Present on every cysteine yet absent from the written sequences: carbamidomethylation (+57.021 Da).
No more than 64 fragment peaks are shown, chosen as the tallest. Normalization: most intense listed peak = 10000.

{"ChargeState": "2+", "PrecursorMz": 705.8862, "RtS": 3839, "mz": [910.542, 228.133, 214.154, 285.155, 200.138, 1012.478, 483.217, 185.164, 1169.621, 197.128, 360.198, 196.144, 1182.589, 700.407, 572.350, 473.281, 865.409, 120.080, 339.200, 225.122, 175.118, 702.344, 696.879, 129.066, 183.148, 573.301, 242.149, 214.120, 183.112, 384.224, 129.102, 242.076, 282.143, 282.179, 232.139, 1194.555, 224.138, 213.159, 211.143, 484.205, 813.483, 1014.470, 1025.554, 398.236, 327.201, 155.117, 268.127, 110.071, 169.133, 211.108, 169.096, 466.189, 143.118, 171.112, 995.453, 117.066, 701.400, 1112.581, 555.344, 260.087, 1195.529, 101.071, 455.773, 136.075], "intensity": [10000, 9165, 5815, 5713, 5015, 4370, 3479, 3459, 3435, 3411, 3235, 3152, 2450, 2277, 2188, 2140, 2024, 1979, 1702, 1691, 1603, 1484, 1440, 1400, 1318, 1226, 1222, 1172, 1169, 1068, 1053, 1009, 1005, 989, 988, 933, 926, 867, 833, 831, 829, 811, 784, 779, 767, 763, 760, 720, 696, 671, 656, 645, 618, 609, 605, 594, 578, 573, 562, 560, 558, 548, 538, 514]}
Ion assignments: y1 175.118 | y2 232.139 | y4 360.198 | y5 473.281 | y6 572.350 | y7 700.407 | y8 813.483 | y9 910.542 | y9++ 455.773 | y12 1169.621 | b2 242.149 | b2-H2O 224.138 | b2-NH3 225.122 | b3-NH3 282.143 | b5-H2O 483.217 | b5-NH3 484.205 | a1 101.071 | a2 214.154 | p-H2O++ 696.879 | int. GSD-H2O 242.076 | int. GSD 260.087 | int. PLQ 339.200 | int. QVIG 398.236
Top hit: QIGSDPLQVIGAGR 0.99
Modifications: none
Matched intensity: 42%
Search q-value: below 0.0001
Source protein: Putative general secretion pathway protein D (NITMOv2_4575, A0A0K2GJ26)
Residues: 275-288
Taxon: Nitrospira moscoviensis
Precursor neutral mass: 1409.758 Da
Order not fixed by the main ion series: Q1-I2, G3-D5, G11-A12

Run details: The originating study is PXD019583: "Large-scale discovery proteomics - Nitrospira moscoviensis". Source organism: Nitrospira moscoviensis. Experimental condition: run type: fraction series; strain: M-1; genome: NZ_CP011801.1; material: cells; medium: NOB mineral salts medium with nitrite; setting: membrane bioreactor, steady state; extract: soluble protein fraction, high pH reversed-phase fractionated; fraction: high pH fraction 8. The protease used was trypsin. Acquisition was done on Q Exactive.